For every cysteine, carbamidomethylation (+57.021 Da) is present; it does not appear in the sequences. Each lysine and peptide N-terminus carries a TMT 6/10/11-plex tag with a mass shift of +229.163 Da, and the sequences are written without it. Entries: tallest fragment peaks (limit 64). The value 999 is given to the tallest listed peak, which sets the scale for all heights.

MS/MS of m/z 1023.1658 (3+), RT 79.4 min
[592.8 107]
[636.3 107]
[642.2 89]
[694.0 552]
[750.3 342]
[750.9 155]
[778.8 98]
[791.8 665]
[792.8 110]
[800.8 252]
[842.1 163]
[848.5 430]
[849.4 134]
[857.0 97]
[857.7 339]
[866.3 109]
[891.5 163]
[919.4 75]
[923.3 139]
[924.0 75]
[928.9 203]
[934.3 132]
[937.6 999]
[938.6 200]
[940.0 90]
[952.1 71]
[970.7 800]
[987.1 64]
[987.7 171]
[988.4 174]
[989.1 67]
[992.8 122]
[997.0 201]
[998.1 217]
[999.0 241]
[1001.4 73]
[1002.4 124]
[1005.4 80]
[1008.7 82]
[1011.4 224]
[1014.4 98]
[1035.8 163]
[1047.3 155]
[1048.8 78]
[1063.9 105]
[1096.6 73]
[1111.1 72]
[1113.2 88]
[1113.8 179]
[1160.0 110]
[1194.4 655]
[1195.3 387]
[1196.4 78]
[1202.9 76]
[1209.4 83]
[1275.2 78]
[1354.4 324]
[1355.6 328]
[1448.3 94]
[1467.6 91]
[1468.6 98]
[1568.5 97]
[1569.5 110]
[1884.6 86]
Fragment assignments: b8 2+ (592.8) | b9 2+ (636.3) | b10 2+ (694.0) | b4 or b11 2+ (750.3) | b12-H2O 2+ (791.8) | b12 2+ (800.8) | y6 (842.1) | b13-H2O 2+ or y22-H2O 3+ (848.5) | b13 2+ (857.7) | y7-H2O (923.3) | y7-NH3 (924.0) | b6 (934.3) | b14 2+ (937.6) | y8 (998.1) | y17 2+ (1011.4) | b16 2+ (1035.8) | b7 (1047.3) | b17 2+ (1063.9) | b18 2+ (1113.8) | y20 2+ (1160.0) | y10 (1194.4) | y10 isotope (1195.3) | y11 (1354.4) | y11 isotope (1355.6) | y12 (1467.6) | y12 isotope (1468.6) | y13 (1568.5) | y13 isotope (1569.5)
ID: NYQDALLHSDLTLCPVGVNTECYR (confidence 99%)
Modifications: only the fixed ones
Elemental formula: C129[13C]4H208N35[15N]O43S2
Monoisotopic mass: 3066.4742 Da
Error: +0.4 ppm
Explained intensity: 62%
Backbone bonds with an ion: 13 of 23
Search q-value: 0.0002
Source protein: Ribitol-5-phosphate xylosyltransferase 1 (Rxylt1, Q8VDX6)
Position in protein: 318-341
Protein's organism: Mus musculus

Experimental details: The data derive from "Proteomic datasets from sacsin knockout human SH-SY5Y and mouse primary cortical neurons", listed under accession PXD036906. Biological source: Mus musculus. Protein digestion was performed with trypsin. Spectra were acquired by CID fragmentation. MS2 resolution: low (0.5 m/z tolerance).